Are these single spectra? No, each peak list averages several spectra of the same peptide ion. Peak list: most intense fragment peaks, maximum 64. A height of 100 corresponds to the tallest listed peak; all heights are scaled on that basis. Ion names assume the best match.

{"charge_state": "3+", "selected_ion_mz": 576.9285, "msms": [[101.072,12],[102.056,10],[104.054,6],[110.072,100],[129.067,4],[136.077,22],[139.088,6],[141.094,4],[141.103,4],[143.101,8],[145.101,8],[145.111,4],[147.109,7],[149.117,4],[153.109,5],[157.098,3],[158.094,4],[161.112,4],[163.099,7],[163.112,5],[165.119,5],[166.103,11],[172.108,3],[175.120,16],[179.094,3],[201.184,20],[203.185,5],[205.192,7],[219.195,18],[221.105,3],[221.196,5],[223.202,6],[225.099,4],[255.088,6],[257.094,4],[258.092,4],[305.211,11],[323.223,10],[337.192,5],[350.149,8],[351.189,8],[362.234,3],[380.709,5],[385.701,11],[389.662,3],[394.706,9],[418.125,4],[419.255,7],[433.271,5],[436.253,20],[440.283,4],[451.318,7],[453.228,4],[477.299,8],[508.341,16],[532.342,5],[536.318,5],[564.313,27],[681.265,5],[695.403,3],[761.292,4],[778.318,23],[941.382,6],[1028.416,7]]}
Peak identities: 175.120 -> y1+, 681.265 -> y4+, 778.318 -> y5+, 389.662 -> y5++, 941.382 -> y6+, 1028.416 -> y7+, 436.253 -> b1+, 564.313 -> b2+, 351.189 -> b3++, 394.706 -> b4++, 158.094 -> y1-NH3+, 761.292 -> y5-NH3+, 385.701 -> b4-H2O++, 536.318 -> a2+, 225.099 -> internal HS, 258.092 -> internal PC[+57.0215], 418.125 -> internal PC[+57.0215]C[+57.0215], 101.072 -> imm Q, 104.054 -> imm M, 110.072 -> imm H, 136.077 -> imm Y, 305.211 -> intact tag
Best hit: [+304.2054]-MQHSYPC[+57.0215]C[+57.0215]WR (99%)
Modifications: an iTRAQ 8-plex tag on the N-terminus, carbamidomethylation on C7 and carbamidomethylation on C8
Monoisotopic mass: 1727.7637 Da
Backbone bonds with an ion: 7 of 9
Source protein: Isoleucine--tRNA ligase (ileS, P00956)
Organism: Escherichia coli
Order taken from the database: C7-W9

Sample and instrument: The sample was taken from Escherichia coli. Which fragmentation method? HCD.